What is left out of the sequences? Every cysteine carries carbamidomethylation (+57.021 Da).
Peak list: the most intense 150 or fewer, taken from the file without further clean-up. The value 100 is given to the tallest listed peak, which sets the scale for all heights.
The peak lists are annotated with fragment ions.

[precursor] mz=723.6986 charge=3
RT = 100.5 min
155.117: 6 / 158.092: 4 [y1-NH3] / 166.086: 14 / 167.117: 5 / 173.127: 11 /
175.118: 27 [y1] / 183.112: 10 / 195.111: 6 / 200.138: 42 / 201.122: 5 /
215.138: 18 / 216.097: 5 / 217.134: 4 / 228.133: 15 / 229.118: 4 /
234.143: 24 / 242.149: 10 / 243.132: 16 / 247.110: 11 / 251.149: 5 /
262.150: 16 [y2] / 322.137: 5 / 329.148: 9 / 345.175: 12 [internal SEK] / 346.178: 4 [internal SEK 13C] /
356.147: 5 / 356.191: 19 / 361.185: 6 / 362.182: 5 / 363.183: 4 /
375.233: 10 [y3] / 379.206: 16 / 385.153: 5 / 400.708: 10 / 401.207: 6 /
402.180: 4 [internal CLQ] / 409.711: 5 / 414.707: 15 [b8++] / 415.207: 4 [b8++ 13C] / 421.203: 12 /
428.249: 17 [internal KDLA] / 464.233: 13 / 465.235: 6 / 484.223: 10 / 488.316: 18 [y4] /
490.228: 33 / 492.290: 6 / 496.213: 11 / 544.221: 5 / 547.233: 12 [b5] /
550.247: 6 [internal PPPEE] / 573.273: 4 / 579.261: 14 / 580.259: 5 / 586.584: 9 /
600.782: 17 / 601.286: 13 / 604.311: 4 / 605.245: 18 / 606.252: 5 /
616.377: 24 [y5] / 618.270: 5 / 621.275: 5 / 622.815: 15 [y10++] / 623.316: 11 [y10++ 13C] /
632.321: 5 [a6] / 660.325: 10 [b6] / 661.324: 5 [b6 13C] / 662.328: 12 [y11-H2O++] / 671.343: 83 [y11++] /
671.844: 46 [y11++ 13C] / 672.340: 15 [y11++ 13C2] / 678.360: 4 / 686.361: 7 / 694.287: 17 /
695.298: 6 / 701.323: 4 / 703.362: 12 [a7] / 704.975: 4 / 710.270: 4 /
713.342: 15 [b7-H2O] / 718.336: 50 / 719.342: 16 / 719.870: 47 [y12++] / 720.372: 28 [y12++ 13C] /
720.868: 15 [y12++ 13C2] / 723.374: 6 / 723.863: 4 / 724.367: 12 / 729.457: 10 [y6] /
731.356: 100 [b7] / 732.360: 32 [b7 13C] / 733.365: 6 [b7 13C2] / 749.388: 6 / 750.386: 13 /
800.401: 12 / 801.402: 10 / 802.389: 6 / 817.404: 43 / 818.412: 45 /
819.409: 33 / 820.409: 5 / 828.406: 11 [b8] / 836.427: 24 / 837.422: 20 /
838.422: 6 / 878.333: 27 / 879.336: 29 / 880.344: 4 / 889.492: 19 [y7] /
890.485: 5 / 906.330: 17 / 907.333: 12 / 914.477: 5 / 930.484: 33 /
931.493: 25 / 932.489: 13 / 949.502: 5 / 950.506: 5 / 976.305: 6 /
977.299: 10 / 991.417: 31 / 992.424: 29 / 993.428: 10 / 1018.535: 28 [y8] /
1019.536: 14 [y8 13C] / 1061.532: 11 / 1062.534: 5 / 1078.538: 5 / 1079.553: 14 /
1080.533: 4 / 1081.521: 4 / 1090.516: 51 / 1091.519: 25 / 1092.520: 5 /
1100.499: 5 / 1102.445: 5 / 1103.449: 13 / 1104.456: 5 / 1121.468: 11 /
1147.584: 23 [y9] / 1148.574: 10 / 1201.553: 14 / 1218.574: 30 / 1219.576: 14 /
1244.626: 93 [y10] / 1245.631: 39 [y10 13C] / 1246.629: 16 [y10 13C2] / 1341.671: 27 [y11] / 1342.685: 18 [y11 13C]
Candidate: SSEKDLAPPPEECLQLISR
Conf.: confident, 99%
Competing matches: n/a
Mods: only the fixed ones; Chemical formula: C92H153N25O33S; Bonds covered: 14 of 18; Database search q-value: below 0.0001; Organism: Mus musculus; Neutral mass: 2168.074 Da; Residues the ladder does not order: S1-D5

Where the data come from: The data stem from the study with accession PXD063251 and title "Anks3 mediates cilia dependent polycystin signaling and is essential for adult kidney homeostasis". The sample was sourced from Mus musculus. Sample details: strain: Pkd1 flox/flox; Pax8rtTA; TetOCre; material: primary kidney cell culture; extract: anti-Anks3 immunoprecipitate, 75 kDa gel band. The peptides result from digestion with trypsin. MS/MS acquired on Q Exactive Plus.